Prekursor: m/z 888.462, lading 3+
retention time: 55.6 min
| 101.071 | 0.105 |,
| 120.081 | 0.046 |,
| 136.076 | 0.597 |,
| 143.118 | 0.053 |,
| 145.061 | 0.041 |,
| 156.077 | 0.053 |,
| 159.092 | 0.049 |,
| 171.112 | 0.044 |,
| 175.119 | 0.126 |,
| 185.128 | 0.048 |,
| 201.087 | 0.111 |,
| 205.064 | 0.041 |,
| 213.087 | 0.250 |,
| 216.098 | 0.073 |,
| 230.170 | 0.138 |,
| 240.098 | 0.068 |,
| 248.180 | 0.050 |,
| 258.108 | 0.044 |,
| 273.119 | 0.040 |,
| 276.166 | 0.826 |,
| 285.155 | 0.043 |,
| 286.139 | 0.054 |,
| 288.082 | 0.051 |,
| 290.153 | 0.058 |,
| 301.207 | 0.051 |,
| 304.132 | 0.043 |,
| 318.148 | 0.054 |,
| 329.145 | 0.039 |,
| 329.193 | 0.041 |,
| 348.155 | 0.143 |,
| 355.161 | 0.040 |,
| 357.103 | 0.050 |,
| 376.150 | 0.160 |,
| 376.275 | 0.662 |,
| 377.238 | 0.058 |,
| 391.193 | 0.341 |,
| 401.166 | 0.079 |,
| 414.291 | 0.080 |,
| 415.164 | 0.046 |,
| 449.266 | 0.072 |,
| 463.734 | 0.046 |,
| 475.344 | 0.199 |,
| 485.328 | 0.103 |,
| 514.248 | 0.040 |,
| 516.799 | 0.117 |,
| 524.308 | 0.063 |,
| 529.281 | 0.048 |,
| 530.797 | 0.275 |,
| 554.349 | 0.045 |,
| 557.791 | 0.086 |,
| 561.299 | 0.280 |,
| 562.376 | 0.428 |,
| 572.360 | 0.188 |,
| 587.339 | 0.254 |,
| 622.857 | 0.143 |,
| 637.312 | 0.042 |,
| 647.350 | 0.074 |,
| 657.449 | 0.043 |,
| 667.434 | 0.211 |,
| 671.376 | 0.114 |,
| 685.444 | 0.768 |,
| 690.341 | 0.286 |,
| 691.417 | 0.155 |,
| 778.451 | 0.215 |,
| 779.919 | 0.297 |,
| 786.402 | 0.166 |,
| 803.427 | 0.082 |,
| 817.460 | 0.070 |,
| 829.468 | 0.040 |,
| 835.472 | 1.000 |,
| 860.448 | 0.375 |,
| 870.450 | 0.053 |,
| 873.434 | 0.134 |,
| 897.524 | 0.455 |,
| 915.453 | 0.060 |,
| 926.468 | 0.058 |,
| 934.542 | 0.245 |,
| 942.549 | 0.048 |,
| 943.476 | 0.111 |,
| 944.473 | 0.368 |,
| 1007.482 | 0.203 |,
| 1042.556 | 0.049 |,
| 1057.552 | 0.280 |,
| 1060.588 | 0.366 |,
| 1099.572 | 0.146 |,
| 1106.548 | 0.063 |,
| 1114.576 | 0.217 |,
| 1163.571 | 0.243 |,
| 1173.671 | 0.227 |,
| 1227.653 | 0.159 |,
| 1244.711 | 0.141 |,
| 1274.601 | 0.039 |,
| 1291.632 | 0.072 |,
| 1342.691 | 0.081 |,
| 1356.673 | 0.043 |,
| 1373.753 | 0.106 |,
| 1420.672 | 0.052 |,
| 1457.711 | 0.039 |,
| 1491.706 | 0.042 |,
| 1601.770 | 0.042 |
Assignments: [(101.07, "Q immonium"), (120.08, "F immonium"), (230.17, "cleaved tag"), (273.12, "int(GSQ)"), (285.16, "int(QVG)"), (286.14, "int(GLD)"), (288.08, "int(DDG)"), (376.28, "y1"), (377.24, "b1"), (401.17, "int(GLDD)"), (475.34, "y2"), (524.31, "b2"), (562.38, "y3"), (671.38, "b3"), (691.42, "y4"), (778.45, "y5"), (786.40, "b4"), (817.46, "y6-H2O"), (835.47, "y6"), (860.45, "y15^2"), (873.43, "b5"), (926.47, "b6-H2O"), (934.54, "y7"), (944.47, "b6"), (1057.55, "b7"), (1114.58, "b8"), (1227.65, "b9"), (1342.69, "b10"), (1457.71, "b11"), (1601.77, "b13")]
Rank 1: [TMT6plex]-FFFN[Deamidated]SALGLDDGSQVGSESVK[TMT6plex], probability 0.99
Calculated mass: 2662.3532 Da
Bond coverage: 19 of 20
Source protein: RNA polymerase factor sigma-54 (rpoN, A0A6P1ZBH7)
Organism: Oceanidesulfovibrio marinus
Neutral mass: 2662.364 Da

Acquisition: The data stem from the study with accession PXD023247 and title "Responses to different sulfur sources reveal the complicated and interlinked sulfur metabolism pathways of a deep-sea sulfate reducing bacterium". Species of origin: Oceanidesulfovibrio marinus. Experimental condition: run type: fraction series; strain: CS1; material: cells. Proteolysis: trypsin. Recorded with HCD fragmentation (instrument: Q Exactive Plus).